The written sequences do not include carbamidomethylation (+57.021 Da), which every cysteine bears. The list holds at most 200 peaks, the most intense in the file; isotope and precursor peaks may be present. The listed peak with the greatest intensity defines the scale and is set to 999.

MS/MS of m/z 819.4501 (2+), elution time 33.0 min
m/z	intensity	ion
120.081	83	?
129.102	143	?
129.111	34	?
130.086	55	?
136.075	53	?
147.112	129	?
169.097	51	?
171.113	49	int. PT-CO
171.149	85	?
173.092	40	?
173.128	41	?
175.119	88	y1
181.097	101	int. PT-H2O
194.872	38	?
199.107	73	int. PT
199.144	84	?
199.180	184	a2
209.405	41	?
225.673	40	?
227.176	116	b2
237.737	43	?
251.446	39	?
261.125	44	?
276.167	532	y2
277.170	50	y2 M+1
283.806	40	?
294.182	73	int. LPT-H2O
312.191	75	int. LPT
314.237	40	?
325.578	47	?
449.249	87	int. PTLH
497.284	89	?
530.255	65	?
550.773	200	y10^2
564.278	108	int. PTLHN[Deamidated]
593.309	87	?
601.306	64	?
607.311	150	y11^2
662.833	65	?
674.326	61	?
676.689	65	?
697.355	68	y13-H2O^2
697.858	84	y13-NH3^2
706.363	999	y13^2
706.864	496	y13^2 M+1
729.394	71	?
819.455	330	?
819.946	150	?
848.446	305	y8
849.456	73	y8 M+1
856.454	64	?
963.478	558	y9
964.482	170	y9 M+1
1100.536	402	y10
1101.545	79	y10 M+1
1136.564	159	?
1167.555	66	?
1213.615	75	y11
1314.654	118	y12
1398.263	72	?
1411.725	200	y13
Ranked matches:
1. ILPTLHN[Deamidated]GSIVTDTR (99%)
Modifications: deamidation on N7
Theoretical neutral mass: 1636.8784 Da
Precursor error: +4.4 ppm
Bonds covered: 8 of 14
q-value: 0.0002
Organism: Anaerostipes caccae

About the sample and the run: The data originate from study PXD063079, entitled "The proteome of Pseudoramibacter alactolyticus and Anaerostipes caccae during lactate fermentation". The study's record names Anaerostipes caccae and Pseudoramibacter alactolyticus. Recorded for this sample: material: cells; time: mid-exponential phase. The protease here was trypsin. Data were collected with HCD fragmentation on Q Exactive.